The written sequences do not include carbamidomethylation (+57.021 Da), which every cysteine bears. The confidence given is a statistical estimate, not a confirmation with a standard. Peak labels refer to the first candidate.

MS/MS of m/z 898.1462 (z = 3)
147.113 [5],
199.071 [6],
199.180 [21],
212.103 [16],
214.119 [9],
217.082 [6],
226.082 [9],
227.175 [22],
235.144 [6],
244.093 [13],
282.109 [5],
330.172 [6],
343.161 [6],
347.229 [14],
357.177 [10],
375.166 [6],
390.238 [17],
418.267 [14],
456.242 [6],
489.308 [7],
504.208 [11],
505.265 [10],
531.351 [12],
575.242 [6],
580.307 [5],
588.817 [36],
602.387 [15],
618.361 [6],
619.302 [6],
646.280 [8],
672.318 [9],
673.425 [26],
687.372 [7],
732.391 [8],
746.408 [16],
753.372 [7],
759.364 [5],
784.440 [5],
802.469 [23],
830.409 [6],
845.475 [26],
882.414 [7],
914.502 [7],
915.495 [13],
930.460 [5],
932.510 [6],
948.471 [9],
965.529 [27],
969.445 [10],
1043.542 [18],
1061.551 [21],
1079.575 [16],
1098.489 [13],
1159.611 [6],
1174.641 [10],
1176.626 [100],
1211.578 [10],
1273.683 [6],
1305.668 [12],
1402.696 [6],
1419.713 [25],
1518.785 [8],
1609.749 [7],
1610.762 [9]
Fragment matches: 147.113 is y1; 199.071 is internal SE-H2O; 199.180 is a2; 212.103 is internal PN; 214.119 is internal VN; 217.082 is internal SE; 226.082 is internal NE-H2O; 227.175 is b2; 244.093 is internal NE; 343.161 is internal VNE; 347.229 is y3; 357.177 is internal VEQ; 375.166 is internal PNY; 390.238 is b3; 418.267 is y4; 456.242 is internal VEQV; 489.308 is b4; 504.208 is internal EPNY; 505.265 is internal LYVE; 531.351 is y5; 575.242 is internal PNYEA; 580.307 is y11-NH3++; 588.817 is y11++; 602.387 is y6; 646.280 is internal PNYEAA; 673.425 is y7; 746.408 is b6; 802.469 is y8; 845.475 is b7; 914.502 is b8-H2O; 932.510 is b8; 965.529 is y9; 1043.542 is b9-H2O; 1061.551 is b9; 1079.575 is y10; 1174.641 is b10; 1176.626 is y11; 1305.668 is y12; 1402.696 is y13-NH3; 1419.713 is y13; 1518.785 is y14
Proposed peptide: ILYVEQVSEIVNEPNYEAALASLK (fairly high)
Modified residues: none | Chemical formula: C122H194N28O40 | Calculated mass: 2691.4007 Da | Error: +6.0 ppm | Bonds covered: 20 of 23 | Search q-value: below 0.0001 | Protein's organism: Bdellovibrio bacteriovorus | Neutral mass: 2691.417 Da | Residues whose order the peaks leave open: E5-Q6, S22-L23

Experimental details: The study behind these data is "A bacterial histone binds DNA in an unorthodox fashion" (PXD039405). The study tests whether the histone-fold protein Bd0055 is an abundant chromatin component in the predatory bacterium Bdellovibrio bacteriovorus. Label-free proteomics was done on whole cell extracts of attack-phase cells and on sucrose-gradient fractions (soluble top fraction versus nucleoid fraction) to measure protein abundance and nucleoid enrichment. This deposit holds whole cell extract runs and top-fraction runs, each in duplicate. Conditions of this sample: organism: Bdellovibrio bacteriovorus; material: cells; extract: whole cell extract; method: Q Exactive, HCD, 120 min gradient. Cleaved with trypsin. Frag. method: HCD.